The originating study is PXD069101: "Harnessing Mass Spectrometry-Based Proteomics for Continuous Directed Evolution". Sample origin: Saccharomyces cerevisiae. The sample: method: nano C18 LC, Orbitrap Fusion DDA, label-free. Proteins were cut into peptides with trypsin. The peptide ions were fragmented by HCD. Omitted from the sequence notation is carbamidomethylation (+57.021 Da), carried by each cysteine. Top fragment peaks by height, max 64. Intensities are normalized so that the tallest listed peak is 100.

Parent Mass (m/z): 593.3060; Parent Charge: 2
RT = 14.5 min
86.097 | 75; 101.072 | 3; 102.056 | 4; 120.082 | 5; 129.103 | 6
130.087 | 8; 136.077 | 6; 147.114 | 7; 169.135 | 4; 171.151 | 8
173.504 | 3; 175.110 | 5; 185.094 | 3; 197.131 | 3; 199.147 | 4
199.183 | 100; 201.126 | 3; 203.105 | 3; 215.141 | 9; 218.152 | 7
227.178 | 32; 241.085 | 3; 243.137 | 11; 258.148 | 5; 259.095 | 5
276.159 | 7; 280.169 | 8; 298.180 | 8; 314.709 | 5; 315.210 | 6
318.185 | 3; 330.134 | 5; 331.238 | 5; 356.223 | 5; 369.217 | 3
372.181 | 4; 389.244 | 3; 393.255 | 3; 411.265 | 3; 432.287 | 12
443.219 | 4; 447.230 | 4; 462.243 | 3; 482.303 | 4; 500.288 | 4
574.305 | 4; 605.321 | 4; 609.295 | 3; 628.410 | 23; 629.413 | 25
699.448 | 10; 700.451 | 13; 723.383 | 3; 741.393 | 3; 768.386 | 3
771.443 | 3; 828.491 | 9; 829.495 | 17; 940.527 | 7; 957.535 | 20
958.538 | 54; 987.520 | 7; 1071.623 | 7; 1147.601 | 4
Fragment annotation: no ion series assigned
Call: none found
Neutral mass: 1184.597 Da